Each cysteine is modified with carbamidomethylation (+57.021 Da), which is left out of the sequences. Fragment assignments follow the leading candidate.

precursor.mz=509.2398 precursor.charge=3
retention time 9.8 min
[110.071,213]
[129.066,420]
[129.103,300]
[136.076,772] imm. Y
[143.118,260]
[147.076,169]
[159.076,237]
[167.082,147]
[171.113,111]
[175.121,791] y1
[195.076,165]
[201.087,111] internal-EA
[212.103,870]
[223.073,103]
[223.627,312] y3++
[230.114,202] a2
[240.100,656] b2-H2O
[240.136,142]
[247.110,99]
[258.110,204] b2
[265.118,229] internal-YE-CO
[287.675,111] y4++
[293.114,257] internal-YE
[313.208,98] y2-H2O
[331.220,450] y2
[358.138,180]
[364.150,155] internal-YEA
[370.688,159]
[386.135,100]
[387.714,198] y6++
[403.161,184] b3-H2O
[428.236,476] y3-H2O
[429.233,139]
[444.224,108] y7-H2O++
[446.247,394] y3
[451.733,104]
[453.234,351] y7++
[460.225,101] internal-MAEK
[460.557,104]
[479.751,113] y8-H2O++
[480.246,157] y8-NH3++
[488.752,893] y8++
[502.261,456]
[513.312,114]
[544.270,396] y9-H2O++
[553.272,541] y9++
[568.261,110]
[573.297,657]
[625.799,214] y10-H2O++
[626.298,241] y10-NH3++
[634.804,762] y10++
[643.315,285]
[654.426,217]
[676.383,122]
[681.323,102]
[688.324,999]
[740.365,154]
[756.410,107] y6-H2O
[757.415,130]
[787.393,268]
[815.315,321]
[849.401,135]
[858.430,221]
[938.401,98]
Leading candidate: EQYEAMAEKN(deam)RR (prob. 0.99)
PTMs: deamidation on N10
Elemental formula: C62H100N20O23S
Calculated mass: 1524.6991 Da
Cleavages seen: 9 of 11
Stretches of unproven order: E1-Q2, A7-E8

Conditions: The sample derives from Bos taurus. Conditions of this sample: strain: Holstein; material: rumen epithelium. The proteins underwent trypsin digestion. Spectra from Q Exactive HF, fragmentation method HCD.